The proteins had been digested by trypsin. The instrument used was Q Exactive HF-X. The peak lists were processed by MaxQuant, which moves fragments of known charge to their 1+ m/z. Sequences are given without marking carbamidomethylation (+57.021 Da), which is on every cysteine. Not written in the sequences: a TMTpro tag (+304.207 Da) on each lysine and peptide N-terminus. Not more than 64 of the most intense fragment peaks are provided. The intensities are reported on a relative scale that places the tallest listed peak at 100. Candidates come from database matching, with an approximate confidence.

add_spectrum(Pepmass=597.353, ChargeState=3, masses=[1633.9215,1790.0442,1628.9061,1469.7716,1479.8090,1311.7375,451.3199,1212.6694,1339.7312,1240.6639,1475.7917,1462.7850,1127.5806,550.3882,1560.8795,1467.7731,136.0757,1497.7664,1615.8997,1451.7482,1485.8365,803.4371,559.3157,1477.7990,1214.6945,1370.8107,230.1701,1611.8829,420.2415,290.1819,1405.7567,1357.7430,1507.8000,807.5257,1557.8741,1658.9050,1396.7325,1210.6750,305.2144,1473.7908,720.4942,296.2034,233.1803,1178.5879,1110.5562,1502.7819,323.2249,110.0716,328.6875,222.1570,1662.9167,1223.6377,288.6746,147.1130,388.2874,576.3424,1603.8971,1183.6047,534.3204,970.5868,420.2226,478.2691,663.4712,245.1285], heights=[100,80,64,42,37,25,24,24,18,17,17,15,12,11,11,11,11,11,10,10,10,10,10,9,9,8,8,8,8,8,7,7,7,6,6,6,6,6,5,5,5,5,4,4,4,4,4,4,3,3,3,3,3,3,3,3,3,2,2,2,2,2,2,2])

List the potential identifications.
DRPFYSGLVK
Reliability: firm, 99%
Could also be: none

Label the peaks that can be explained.
imm. Y: 136.0757
b(2)++: 288.6746
tag ion: 305.2144
b(3)-NH3++: 328.6875
b(1)+: 420.2415
y(1)+: 451.3199
y(2)+: 550.3882
b(2)-NH3+: 559.3157
b(2)+: 576.3424
y(3)+: 663.4712
y(4)+: 720.4942
b(4)-NH3+: 803.4371
y(5)+: 807.5257
y(6)+: 970.5868
b(7)-NH3+: 1110.5562
b(7)+: 1127.5806
a(8)+: 1212.6694
b(8)-NH3+: 1223.6377
b(8)+: 1240.6639
a(9)+: 1311.7375
b(9)+: 1339.7312
y(9)+: 1370.8107
parent+: 1790.0442

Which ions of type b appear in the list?
b1, b2, b7, b8 and b9.